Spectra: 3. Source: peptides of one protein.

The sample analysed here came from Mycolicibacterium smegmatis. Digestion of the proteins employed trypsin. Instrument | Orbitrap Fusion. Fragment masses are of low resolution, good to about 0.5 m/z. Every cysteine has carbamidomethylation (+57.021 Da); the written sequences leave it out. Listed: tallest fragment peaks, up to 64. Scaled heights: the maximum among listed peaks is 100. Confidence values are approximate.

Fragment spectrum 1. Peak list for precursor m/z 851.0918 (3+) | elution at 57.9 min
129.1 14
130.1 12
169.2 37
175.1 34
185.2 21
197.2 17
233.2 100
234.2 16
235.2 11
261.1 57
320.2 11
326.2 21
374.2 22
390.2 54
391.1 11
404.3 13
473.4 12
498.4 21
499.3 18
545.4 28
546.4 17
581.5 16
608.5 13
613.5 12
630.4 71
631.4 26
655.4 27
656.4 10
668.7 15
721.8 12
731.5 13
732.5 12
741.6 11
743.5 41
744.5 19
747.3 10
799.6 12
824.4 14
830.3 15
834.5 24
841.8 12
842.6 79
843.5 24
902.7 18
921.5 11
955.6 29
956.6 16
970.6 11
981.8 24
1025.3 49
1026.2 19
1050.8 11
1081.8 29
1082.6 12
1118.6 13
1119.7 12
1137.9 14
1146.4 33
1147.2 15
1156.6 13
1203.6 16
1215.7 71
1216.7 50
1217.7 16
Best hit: M(ox)IELSGTHADGAHPYLVLPEQTR (very strong)
Fragment ions:
129.1 14 n/a
130.1 12 n/a
169.2 37 n/a
175.1 34 y1+
185.2 21 n/a
197.2 17 n/a
233.2 100 a2+
234.2 16 n/a
235.2 11 n/a
261.1 57 b2+
320.2 11 n/a
326.2 21 n/a
374.2 22 n/a
390.2 54 b3+
391.1 11 b3+ M+1
404.3 13 y3+
473.4 12 n/a
498.4 21 n/a
499.3 18 n/a
545.4 28 n/a
546.4 17 n/a
581.5 16 n/a
608.5 13 y10++
613.5 12 n/a
630.4 71 y5+
631.4 26 y5+ M+1
655.4 27 n/a
656.4 10 n/a
668.7 15 n/a
721.8 12 n/a
731.5 13 n/a
732.5 12 n/a
741.6 11 n/a
743.5 41 y6+
744.5 19 y6+ M+1
747.3 10 n/a
799.6 12 n/a
824.4 14 n/a
830.3 15 n/a
834.5 24 n/a
841.8 12 n/a
842.6 79 y7+
843.5 24 y7+ M+1
902.7 18 y16++
921.5 11 n/a
955.6 29 y8+
956.6 16 n/a
970.6 11 n/a
981.8 24 y18++
1025.3 49 y19++
1026.2 19 n/a
1050.8 11 n/a
1081.8 29 y20++
1082.6 12 n/a
1118.6 13 y9+
1119.7 12 n/a
1137.9 14 n/a
1146.4 33 y21++
1147.2 15 n/a
1156.6 13 n/a
1203.6 16 n/a
1215.7 71 y10+
1216.7 50 y10+ M+1
1217.7 16 n/a

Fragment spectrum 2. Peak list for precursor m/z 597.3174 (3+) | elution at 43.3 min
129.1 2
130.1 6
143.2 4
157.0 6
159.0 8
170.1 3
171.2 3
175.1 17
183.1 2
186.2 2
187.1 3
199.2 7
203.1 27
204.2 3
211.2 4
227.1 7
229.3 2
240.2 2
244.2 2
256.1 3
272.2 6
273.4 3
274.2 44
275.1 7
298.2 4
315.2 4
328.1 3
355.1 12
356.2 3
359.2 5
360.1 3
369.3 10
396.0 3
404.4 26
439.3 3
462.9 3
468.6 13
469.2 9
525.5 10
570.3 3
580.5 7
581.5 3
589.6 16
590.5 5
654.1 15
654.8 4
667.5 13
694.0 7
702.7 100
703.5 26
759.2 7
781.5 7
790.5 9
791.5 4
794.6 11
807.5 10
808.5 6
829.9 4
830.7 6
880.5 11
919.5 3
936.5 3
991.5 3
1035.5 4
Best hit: MAALPEQIEPGAGRPPR (very strong)
Fragment ions:
129.1 2 n/a
130.1 6 n/a
143.2 4 n/a
157.0 6 n/a
159.0 8 n/a
170.1 3 n/a
171.2 3 n/a
175.1 17 y1+
183.1 2 n/a
186.2 2 n/a
187.1 3 n/a
199.2 7 n/a
203.1 27 b2+
204.2 3 n/a
211.2 4 n/a
227.1 7 n/a
229.3 2 n/a
240.2 2 n/a
244.2 2 n/a
256.1 3 n/a
272.2 6 y2+
273.4 3 n/a
274.2 44 b3+
275.1 7 n/a
298.2 4 n/a
315.2 4 n/a
328.1 3 n/a
355.1 12 n/a
356.2 3 n/a
359.2 5 n/a
360.1 3 n/a
369.3 10 y3+
396.0 3 n/a
404.4 26 y8++
439.3 3 n/a
462.9 3 n/a
468.6 13 y9++ or y13+++
469.2 9 n/a
525.5 10 y10++ or y4+
570.3 3 n/a
580.5 7 n/a
581.5 3 n/a
589.6 16 y11++
590.5 5 n/a
654.1 15 y12++
654.8 4 n/a
667.5 13 n/a
694.0 7 n/a
702.7 100 y13++
703.5 26 n/a
759.2 7 y14++
781.5 7 n/a
790.5 9 y8-NH3+
791.5 4 y8-NH3+ M+1
794.6 11 y15++
807.5 10 y8+
808.5 6 n/a
829.9 4 y16++
830.7 6 n/a
880.5 11 n/a
919.5 3 y9-NH3+
936.5 3 y9+
991.5 3 n/a
1035.5 4 n/a

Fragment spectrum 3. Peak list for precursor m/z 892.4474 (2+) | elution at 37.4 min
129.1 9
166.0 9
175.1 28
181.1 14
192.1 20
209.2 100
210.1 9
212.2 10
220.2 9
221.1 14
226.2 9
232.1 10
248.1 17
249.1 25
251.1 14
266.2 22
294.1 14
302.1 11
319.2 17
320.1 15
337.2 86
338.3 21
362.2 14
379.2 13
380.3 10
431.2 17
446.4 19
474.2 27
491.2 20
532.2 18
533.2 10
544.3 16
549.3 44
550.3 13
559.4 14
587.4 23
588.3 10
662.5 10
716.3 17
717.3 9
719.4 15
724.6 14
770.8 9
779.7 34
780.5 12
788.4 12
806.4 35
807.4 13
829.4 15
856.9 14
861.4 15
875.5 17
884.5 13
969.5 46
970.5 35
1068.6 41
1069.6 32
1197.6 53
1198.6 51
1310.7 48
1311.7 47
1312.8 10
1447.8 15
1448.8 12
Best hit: AHQHLEVYSGLPNYR (very strong)
Fragment ions:
129.1 9 n/a
166.0 9 n/a
175.1 28 y1+
181.1 14 a2+
192.1 20 n/a
209.2 100 b2+
210.1 9 n/a
212.2 10 n/a
220.2 9 n/a
221.1 14 n/a
226.2 9 n/a
232.1 10 n/a
248.1 17 n/a
249.1 25 n/a
251.1 14 n/a
266.2 22 n/a
294.1 14 n/a
302.1 11 n/a
319.2 17 b3-H2O+
320.1 15 n/a
337.2 86 b3+
338.3 21 n/a
362.2 14 n/a
379.2 13 n/a
380.3 10 n/a
431.2 17 n/a
446.4 19 n/a
474.2 27 b4+
491.2 20 n/a
532.2 18 y4-NH3+
533.2 10 n/a
544.3 16 n/a
549.3 44 y4+
550.3 13 y4+ M+1
559.4 14 a5+
587.4 23 b5+
588.3 10 b5+ M+1
662.5 10 y5+
716.3 17 b6+
717.3 9 b6+ M+1
719.4 15 y6+
724.6 14 y12++
770.8 9 n/a
779.7 34 n/a
780.5 12 n/a
788.4 12 y7-H2O+ or y13++
806.4 35 y7+
807.4 13 y7+ M+1
829.4 15 n/a
856.9 14 y14++
861.4 15 n/a
875.5 17 n/a
884.5 13 n/a
969.5 46 y8+
970.5 35 y8+ M+1
1068.6 41 y9+
1069.6 32 y9+ M+1
1197.6 53 y10+
1198.6 51 n/a
1310.7 48 y11+
1311.7 47 y11+ M+1
1312.8 10 n/a
1447.8 15 y12+
1448.8 12 y12+ M+1

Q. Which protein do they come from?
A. Luciferase-like domain-containing protein (MSMEI_0725, I7F6J0).

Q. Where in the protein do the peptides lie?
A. MAALPEQIEPGAGRPPR (134-150), MIELSGTHADGAHPYLVLPEQTR (159-181), AHQHLEVYSGLPNYR (212-226).

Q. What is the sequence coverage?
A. The peptides include 55 of the 302 residues of the protein (18%).